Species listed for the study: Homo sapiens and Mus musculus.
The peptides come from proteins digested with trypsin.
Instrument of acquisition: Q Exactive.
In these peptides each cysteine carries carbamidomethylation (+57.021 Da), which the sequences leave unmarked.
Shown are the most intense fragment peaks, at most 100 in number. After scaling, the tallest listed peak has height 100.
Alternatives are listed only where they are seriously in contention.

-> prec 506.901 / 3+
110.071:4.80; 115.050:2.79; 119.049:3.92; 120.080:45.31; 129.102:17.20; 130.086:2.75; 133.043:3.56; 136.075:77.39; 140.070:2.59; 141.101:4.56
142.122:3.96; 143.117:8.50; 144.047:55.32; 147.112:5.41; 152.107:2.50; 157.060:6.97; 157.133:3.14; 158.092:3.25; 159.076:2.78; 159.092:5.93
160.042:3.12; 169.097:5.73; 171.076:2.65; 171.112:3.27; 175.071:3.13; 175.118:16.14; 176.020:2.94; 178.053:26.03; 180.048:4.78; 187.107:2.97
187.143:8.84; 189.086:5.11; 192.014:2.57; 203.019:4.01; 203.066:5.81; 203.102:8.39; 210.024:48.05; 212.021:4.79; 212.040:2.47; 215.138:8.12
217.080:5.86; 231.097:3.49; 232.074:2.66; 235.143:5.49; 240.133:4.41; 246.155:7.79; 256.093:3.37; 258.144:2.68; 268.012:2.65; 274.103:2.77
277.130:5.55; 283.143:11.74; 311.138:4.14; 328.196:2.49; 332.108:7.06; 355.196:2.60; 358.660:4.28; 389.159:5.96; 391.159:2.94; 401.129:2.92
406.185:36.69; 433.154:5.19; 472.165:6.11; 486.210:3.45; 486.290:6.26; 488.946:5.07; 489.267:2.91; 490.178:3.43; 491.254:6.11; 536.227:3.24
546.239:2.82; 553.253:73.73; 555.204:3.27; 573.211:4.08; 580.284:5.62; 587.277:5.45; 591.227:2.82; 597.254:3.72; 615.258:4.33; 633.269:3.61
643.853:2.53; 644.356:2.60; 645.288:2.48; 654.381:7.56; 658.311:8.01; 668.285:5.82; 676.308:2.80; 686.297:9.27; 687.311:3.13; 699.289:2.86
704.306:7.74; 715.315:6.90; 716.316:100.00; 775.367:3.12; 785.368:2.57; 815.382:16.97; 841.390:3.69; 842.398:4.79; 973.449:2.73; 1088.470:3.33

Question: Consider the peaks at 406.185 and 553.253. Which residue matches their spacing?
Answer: The residue matching the gap of 147.068 is phenylalanine (F), residue mass 147.068.

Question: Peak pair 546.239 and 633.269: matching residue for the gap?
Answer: Between the peaks lies a gap of 87.030, matching serine (S), for which the residue mass is 87.032.

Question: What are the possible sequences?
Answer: {"LTSEDSAVYFCAR": 0.99}

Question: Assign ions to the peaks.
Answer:
175.12  y1
246.16  y2
406.19  y3
553.25  y4
277.13  y4 2+
716.32  y5
358.66  y5 2+
815.38  y6
973.45  y8
1088.47  y9
215.14  b2
546.24  b5
633.27  b6
704.31  b7
158.09  y1-NH3
389.16  y3-NH3
536.23  y4-NH3
699.29  y5-NH3
615.26  b6-H2O
686.30  b7-H2O
785.37  b8-H2O
187.14  a2
676.31  a7
143.12  int. AV-CO
159.08  int. SA
171.08  int. TS-H2O
171.11  int. AV
175.07  int. DS-CO
189.09  int. TS
203.07  int. DS
217.08  int. SE
232.07  int. CA
240.13  int. SAV-H2O
256.09  int. DSA-H2O
258.14  int. SAV
274.10  int. DSA
283.14  int. YF-CO
311.14  int. YF
332.11  int. SED
433.15  int. TSED
120.08  imm. F
133.04  imm. C(cam)
136.08  imm. Y